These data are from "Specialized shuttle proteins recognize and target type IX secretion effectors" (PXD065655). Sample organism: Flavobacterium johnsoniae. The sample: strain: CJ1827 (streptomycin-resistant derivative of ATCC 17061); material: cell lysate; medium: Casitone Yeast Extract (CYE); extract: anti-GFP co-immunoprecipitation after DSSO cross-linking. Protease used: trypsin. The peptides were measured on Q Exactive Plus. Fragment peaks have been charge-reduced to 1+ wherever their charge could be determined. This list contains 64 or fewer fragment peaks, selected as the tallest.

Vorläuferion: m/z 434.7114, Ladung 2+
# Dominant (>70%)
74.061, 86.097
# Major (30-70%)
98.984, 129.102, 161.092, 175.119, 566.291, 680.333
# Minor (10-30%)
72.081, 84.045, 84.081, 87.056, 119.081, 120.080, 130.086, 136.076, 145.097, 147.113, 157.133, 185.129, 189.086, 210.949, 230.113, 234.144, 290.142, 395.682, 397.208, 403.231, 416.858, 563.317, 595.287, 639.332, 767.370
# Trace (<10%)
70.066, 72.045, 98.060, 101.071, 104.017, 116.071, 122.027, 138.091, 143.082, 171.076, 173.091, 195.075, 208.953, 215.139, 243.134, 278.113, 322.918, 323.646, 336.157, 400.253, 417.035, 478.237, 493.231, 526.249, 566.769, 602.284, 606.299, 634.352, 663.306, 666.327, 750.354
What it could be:
1. TSNYIDR: 0.99
Modifications: none; Calculated monoisotopic mass: 867.4086 Da; Precursor mass error: -0.5 ppm; Intensity explained: 41%
Marked peaks: 86.097 is L/I immonium | 74.061 is a1 | 680.333 is y5 | 161.092 is a2 | 566.291 is y4 | 175.119 is y1 | 136.076 is Y immonium | 189.086 is b2 | 87.056 is N immonium | 290.142 is y2 | 403.231 is y3 | 767.370 is y6 | 663.306 is y5-NH3 | 171.076 is b2-H2O